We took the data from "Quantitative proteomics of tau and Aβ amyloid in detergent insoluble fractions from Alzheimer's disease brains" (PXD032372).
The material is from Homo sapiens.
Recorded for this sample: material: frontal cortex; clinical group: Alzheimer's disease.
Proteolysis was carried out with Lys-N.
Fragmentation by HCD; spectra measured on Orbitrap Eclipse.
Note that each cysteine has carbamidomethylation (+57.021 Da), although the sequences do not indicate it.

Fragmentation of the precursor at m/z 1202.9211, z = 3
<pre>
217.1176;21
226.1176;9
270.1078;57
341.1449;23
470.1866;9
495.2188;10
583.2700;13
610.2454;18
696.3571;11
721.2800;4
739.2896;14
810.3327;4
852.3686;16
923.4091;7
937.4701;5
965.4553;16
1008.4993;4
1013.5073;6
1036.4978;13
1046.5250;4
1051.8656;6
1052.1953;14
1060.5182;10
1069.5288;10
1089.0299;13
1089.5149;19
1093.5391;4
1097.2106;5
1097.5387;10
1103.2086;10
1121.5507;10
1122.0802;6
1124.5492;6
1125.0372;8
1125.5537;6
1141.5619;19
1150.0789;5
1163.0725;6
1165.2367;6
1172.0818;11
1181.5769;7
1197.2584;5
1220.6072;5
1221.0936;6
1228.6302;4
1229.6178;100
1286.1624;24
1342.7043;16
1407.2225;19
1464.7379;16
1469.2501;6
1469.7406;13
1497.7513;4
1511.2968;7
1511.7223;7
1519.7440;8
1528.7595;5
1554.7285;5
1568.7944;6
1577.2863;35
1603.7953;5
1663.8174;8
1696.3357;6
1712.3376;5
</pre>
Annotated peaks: 217.1176 = y2 +TP, 1060.5182 = y19(2+), 1089.0299 = y20(2+) +G, 1124.5492 = y21(2+) +A, 1229.6178 = y23(2+) +PL, 1286.1624 = y24(2+) +L, 1342.7043 = y25(2+) +L, 1407.2225 = y26(2+) +E, 1464.7379 = y27(2+) +D, 1528.7595 = y28(2+) +Q, 1577.2863 = y29(2+) +P, 1141.5619 = y32(3+) +PGD, 1165.2367 = y33(3+) +A, 1172.0818 = y22-H2O(2+), 1220.6072 = y23-H2O(2+), 1221.0936 = y23-NH3(2+), 1469.7406 = b15-H2O, 1197.2584 = prec-NH3(3+), 226.1176 = int. PQ, 270.1078 = int. PGD, 341.1449 = int. DPQ, 470.1866 = int. PQDE, 495.2188 = int. PGDPQ, 583.2700 = int. PQDEL, 610.2454 = int. PGDPQD, 696.3571 = int. PQDELL
Candidate sequences: {"[Acetyl]-AAPGDPQDELLPLAGPGSQWLRHRGEGENEAVTP": "90%"}
Elemental formula: C156H240N46O53 | Mass error: -2.3 ppm | Explained intensity: 62% | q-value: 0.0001 | Source protein: Reticulon-1 (RTN1, Q16799) | Species: Homo sapiens | Observed mass: 3605.741 Da